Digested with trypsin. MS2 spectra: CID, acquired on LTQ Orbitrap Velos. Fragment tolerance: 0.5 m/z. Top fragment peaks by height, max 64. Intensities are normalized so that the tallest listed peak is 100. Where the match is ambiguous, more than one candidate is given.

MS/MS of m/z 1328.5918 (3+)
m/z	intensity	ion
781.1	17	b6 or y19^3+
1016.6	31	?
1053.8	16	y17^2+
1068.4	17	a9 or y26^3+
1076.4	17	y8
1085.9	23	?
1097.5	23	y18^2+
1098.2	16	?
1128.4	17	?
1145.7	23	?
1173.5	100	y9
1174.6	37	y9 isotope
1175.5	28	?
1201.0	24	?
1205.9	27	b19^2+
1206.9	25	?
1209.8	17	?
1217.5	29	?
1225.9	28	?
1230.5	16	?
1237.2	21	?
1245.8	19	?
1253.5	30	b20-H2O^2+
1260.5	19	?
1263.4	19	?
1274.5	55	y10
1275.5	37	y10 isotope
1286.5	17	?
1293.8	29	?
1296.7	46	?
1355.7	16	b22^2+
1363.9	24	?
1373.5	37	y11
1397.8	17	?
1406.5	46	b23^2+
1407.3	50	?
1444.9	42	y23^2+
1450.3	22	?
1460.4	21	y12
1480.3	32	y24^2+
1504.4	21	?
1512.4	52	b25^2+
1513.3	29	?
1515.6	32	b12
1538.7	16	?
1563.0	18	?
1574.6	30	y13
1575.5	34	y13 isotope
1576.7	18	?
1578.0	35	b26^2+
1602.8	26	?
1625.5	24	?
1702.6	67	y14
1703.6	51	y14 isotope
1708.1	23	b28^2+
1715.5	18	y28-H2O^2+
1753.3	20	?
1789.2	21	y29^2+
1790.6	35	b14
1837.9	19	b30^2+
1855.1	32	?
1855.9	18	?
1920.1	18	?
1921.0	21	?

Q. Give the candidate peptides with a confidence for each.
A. YLMEEDEDAYKKQFSQYIKNSVTPDMMEEMYK
Confidence in the match: confident, 99%
Other contenders: -

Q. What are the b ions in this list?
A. b12, b14, b19, b22, b23, b25, b26, b28 and b30.

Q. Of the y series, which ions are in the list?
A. y8, y9, y10, y11, y12, y13, y14, y17, y18, y23, y24 and y29.